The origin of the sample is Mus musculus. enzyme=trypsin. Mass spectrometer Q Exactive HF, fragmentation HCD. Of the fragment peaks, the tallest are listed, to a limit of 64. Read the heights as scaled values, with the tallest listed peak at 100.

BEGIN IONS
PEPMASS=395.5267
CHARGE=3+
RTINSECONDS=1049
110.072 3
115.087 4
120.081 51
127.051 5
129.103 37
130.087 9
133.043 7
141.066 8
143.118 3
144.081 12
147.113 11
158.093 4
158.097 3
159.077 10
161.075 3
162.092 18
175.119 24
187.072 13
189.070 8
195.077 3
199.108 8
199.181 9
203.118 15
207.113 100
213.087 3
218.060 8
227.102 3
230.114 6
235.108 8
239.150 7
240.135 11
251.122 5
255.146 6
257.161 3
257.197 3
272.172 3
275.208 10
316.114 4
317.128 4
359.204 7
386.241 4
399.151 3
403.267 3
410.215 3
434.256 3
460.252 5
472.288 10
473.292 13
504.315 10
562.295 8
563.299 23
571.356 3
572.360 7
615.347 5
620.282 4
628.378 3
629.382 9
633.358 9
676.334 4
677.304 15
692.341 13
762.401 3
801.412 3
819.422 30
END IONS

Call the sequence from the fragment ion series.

The neutral mass is 1183.558 Da for the 3+ precursor at m/z 395.5267.

y series, read from the C-terminus, beginning at water plus a proton (19.018):
y1 147.113: +128.095 = K
y2 275.208: +128.095 = K
y3 403.267: +128.059 = Q
y4 504.315: +101.048 = T
y5 633.358: +129.043 = E
y6 762.401: +129.043 = E
y7 819.422: +57.021 = G
Remaining mass between the last y ion and MH+: 365.14 = a gap, left open

Result: {365.14}GEETQKK, incomplete where a mass is shown.

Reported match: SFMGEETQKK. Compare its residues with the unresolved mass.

365.14 Da is SFM, whose residues add up to 365.141.
The peptide's calculated mass is 1183.554 Da.

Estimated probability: 0.99
Matched peaks:
207.113	a2
120.081	imm(F)
129.103	y1-H2O
819.422	y7
147.113	y1
275.208	y2
504.315	y4
633.358	y5
130.087	y1-NH3
235.108	b2
615.347	y5-H2O
316.114	GEE internal
386.241	y3-NH3
801.412	y7-H2O
762.401	y6
257.197	y2-H2O
403.267	y3
410.215	y7++